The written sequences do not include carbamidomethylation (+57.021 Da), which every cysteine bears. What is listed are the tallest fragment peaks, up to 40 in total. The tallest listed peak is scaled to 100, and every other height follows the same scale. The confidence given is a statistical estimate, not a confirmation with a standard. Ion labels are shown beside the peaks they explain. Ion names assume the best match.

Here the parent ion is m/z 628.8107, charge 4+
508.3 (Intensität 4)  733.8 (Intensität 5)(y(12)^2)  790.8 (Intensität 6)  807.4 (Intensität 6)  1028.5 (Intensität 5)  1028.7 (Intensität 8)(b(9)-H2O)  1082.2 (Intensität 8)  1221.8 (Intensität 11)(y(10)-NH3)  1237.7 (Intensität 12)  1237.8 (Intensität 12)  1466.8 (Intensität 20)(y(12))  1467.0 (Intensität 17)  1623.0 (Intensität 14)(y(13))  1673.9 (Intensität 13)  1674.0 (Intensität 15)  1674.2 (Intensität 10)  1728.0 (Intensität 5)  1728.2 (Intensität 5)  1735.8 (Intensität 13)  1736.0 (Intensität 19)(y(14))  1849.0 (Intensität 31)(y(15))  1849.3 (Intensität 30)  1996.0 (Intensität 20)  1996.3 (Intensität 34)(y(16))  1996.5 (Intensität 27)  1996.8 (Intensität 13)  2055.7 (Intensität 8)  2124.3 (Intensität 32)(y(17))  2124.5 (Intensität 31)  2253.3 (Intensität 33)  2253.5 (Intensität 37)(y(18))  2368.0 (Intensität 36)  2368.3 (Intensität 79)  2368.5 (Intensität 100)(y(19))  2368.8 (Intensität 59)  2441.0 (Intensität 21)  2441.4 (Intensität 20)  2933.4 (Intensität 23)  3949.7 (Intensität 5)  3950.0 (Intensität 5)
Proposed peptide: GSDEQFILRPMNCPHHIAVYK
Chance of being right: 90%
Error: -0.6 ppm
Explained intensity: 37%
Backbone bonds with an ion: 8 of 20
Precursor neutral mass: 2511.214 Da

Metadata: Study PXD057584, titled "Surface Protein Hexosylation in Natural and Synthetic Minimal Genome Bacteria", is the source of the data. Organisms in this study: Mycoplasmoides genitalium G37 and Mycoplasma mycoides subsp. capri str. GM12. Sample details: strain: JCVI-Syn3A; material: membrane-enriched cell fraction; genotype: synthetic minimal genome; medium: SP4 medium with 3 mg/mL maltose; time: stationary phase; extract: trypsin/Lys-C digest, C18 cleanup. The protease here was trypsin. Instrument used: LTQ Orbitrap Velos Pro. Low-resolution MS/MS; allow 0.5 m/z on fragment masses.